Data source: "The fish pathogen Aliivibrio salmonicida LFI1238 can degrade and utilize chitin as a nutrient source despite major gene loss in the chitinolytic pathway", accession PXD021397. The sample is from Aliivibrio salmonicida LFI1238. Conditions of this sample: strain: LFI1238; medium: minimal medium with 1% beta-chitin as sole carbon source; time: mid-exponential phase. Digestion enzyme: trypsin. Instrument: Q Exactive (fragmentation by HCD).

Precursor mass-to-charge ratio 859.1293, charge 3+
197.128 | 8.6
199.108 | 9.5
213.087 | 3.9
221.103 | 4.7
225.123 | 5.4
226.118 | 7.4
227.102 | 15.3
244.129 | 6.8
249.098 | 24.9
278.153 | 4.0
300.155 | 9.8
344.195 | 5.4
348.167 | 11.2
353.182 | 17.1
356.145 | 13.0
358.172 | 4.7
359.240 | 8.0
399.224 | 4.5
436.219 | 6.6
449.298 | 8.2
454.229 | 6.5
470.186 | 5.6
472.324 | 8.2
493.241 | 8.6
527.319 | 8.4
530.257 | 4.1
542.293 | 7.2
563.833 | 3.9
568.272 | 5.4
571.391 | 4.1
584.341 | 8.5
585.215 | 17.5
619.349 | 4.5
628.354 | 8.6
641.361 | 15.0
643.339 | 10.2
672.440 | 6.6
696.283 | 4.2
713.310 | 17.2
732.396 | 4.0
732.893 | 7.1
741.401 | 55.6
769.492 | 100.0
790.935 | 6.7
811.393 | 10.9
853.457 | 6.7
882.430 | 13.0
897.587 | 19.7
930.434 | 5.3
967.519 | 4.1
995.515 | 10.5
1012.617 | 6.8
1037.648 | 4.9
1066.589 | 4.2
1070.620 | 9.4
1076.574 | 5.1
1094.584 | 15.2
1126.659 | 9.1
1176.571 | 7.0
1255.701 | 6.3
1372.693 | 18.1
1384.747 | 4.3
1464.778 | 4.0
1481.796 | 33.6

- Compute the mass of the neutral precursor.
  A neutral mass of 2574.366 Da follows from (m/z − 1.00728) × 3.

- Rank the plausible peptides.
  (-17.03)-QLQTGGKDALVPEENDKPTVIALR
Confidence in the match: 99%

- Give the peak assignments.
  y(3): 359.240
y(4): 472.324
y(5): 571.391
y(6): 672.440
y(7): 769.492
y(8): 897.587
y(8)^2: 449.298
y(9): 1012.617
y(10): 1126.659
y(10)^2: 563.833
y(11): 1255.701
y(11)^2: 628.354
y(12): 1384.747
y(13): 1481.796
y(13)^2: 741.401
y(14)^2: 790.935
b(2): 225.123
b(3): 353.182
b(4): 454.229
b(6): 568.272
b(8): 811.393
b(9): 882.430
b(10): 995.515
b(11): 1094.584
y(11)-H2O^2: 619.349
y(13)-NH3: 1464.778
y(13)-H2O^2: 732.396
y(13)-NH3^2: 732.893
b(4)-H2O: 436.219
b(5)-H2O: 493.241
b(11)-H2O: 1076.574
a(2): 197.128
a(10): 967.519
a(11): 1066.589
precursor-NH3^3: 853.457
internal PT: 199.108
internal PE: 227.102
internal KD: 244.129
internal DAL: 300.155
internal TGGK: 344.195
internal PEE: 356.145
internal NDK: 358.172
internal DALV: 399.224
internal PEEN: 470.186
internal PEEND: 585.215
internal PEENDK: 713.310

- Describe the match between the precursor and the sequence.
  Theoretical m/z = 859.1291, thus error = +0.3 ppm.